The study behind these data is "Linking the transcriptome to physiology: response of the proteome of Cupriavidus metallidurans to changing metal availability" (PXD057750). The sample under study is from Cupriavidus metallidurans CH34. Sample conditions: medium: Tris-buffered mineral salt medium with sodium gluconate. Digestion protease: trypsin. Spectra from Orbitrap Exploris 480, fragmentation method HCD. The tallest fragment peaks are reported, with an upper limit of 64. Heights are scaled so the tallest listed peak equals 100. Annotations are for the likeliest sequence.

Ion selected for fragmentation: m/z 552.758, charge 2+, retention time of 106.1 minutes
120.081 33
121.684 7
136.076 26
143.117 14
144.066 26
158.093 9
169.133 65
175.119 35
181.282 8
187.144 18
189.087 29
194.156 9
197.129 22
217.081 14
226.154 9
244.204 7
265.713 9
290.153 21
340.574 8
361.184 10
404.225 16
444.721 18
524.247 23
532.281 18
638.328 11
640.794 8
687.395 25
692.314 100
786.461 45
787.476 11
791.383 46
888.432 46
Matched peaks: y1 +R 175.119; y4 +ASA 404.225; y5 +Q 532.281; y6 +C(cam) 692.314; y7 +V 791.383; y8 +P 888.432; y8++ 444.721; b2 +DT 217.081; y1-NH3 158.093; a2 189.087; int. PV-CO 169.133; int. PV 197.129
Ranked matches: {"DTPVC(cam)QASAR": 0.99}
Mods: carbamidomethylation on C5
Formula: C43H73N15O17S
Intensity explained: 56%
Bonds covered: 6 of 9
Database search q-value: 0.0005
Protein match: Thiol peroxidase (tpx, Q1LIT6)
Peptide ends: one end was not made by the enzyme
Residues whose order the peaks leave open: D1-T2, A7-A9